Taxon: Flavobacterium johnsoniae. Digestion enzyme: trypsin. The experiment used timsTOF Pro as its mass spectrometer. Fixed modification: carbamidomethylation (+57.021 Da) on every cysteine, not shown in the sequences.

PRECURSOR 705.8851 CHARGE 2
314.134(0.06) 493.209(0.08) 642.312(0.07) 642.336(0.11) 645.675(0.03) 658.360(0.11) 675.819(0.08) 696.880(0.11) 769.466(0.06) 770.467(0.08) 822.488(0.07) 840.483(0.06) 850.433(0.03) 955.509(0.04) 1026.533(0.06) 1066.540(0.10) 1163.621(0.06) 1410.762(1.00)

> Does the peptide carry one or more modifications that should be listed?
None to report.

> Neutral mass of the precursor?
That works out to 1409.756 Da: (m/z − 1.00728) × 2.

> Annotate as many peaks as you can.
769.466  y7
840.483  y8 +A
314.134  b3 +PES
642.312  b6 +EKA
955.509  b9 +SII
1026.533  b10 +A
1163.621  b11 +H
822.488  y8-18
696.880  parent-18^2+
1410.762  parent

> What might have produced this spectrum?
* PESEKASIIAHTK (99%)

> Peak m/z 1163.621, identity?
The ion observed at m/z 1163.621 is b11. It represents the first 11 residues (PESEKASIIAH), charge 1+.